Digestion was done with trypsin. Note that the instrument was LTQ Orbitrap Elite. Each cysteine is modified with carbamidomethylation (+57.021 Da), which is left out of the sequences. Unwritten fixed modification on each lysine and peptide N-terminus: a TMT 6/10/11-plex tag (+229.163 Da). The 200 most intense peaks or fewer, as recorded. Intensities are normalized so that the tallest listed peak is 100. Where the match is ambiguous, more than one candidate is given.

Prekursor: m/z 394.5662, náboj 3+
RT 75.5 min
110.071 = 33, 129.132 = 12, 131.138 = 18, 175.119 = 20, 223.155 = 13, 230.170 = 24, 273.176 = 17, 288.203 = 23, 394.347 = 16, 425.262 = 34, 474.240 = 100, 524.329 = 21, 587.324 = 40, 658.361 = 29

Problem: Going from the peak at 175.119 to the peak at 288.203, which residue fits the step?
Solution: Observed difference: 113.084. Matching residue: leucine or isoleucine (L/I). Residue mass: 113.084.

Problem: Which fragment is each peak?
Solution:
mz,ion
175.12,y1 +R
288.20,y2 +I
425.26,y3 +H
524.33,y4 +V
474.24,b2 +ED
587.32,b3 +L
658.36,b4 +A
110.07,H immonium
230.17,tag ion
129.13,reporter ion
131.14,reporter ion

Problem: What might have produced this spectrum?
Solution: EDLAVHIR
Probability: 0.99

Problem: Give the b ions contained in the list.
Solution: b2, b3 and b4.

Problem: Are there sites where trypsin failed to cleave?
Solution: Zero missed sites.

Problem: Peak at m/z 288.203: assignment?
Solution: m/z 288.203 represents y2, namely the last 2 residues (IR), charge 1+.